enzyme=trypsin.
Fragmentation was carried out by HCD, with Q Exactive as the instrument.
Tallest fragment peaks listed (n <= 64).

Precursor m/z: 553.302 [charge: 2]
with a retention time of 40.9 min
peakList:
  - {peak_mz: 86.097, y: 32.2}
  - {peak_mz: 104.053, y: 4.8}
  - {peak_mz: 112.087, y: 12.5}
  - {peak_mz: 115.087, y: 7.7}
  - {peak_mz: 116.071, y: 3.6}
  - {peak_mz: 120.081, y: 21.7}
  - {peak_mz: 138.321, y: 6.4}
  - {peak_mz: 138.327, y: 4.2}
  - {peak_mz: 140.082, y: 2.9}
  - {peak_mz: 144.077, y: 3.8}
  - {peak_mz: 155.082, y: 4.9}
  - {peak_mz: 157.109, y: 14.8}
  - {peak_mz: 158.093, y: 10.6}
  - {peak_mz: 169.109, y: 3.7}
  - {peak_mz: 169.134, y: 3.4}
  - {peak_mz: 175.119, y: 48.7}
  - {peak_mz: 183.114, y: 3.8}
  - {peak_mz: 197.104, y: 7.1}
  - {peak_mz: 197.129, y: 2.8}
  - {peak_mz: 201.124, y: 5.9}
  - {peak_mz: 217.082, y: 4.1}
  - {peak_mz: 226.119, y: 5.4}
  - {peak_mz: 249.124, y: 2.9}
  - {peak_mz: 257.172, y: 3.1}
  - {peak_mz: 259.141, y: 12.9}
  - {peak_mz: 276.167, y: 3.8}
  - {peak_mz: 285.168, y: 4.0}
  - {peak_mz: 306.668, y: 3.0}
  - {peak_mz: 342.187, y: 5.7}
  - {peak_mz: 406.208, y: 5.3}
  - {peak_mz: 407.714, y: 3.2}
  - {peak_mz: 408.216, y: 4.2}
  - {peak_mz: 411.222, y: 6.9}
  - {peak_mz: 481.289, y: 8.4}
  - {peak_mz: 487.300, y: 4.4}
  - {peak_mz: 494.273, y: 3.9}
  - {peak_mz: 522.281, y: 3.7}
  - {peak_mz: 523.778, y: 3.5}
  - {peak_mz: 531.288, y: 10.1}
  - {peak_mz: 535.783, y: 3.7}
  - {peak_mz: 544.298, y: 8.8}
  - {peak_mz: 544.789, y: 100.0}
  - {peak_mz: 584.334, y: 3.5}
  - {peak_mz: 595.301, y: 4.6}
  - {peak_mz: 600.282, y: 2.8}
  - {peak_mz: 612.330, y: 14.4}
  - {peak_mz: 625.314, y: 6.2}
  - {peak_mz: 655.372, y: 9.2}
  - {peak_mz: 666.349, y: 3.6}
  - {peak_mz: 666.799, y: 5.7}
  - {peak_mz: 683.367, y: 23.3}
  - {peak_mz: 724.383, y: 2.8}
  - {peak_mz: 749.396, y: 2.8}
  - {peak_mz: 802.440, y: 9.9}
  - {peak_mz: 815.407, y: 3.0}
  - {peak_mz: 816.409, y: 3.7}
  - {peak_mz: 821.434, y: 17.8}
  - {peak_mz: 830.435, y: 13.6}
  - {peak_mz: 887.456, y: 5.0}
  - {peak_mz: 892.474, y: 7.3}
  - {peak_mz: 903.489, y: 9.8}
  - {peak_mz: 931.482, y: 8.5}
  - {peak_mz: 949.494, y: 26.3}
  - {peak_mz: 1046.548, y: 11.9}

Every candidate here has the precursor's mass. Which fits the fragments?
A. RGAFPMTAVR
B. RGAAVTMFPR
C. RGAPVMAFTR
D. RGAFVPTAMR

Selected: C, RGAPVMAFTR. Matching the b and y ions to the spectrum gives 7 for A, 7 for B, 17 for C and 7 for D.

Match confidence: 0.99
What each peak is: 104.053 (immonium M) | 112.087 (immonium R-NH3) | 120.081 (immonium F) | 157.109 (y_1-H2O) | 158.093 (y_1-NH3) | 169.134 (int. PV-CO) | 175.119 (y_1) | 197.104 (b_2-NH3) | 197.129 (int. PV) | 226.119 (int. GAP) | 249.124 (int. FT) | 257.172 (a_3) | 259.141 (y_2-NH3) | 276.167 (y_2) | 285.168 (b_3) | 306.668 (b_6++) | 342.187 (b_7++) | 406.208 (y_3-NH3) | 411.222 (y_7++) | 481.289 (b_5) | 494.273 (y_4) | 544.298 (prec-H2O++) | 544.789 (prec-NH3++) | 584.334 (a_6) | 595.301 (b_6-NH3) | 612.330 (b_6) | 625.314 (y_5) | 655.372 (a_7) | 683.367 (b_7) | 724.383 (y_6) | 802.440 (a_8) | 821.434 (y_7) | 830.435 (b_8) | 892.474 (y_8) | 903.489 (a_9) | 931.482 (b_9) | 949.494 (y_9)